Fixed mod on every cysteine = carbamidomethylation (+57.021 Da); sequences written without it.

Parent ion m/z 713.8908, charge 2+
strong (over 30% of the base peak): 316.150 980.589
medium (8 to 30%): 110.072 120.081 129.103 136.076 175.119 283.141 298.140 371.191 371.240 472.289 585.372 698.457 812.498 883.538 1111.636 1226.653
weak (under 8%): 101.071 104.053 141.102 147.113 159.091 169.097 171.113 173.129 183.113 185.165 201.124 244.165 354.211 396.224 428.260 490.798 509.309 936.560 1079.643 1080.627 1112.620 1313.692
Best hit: LSDMPANLLTPVR (confident)
Theoretical neutral mass: 1425.7650 Da
Precursor mass error: +1.4 ppm
Backbone bonds with an ion: 11 of 12
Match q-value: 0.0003
Ions assigned:
104.053 Imm-M
141.102 PA-CO internal
169.097 PA internal
173.129 a2
175.119 y1
183.113 b2-H2O
201.124 b2
283.141 PAN internal
298.140 b3-H2O
316.150 b3
354.211 y3-NH3
371.240 y3
396.224 PANL internal
472.289 y4
490.798 y9(2+)
509.309 PANLL internal
585.372 y5
698.457 y6
812.498 y7
883.538 y8
980.589 y9
1111.636 y10
1226.653 y11
1313.692 y12

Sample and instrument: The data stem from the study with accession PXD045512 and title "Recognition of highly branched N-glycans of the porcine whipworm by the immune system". The material is from Trichuris suis. Protease used: trypsin. Data acquired on Q Exactive.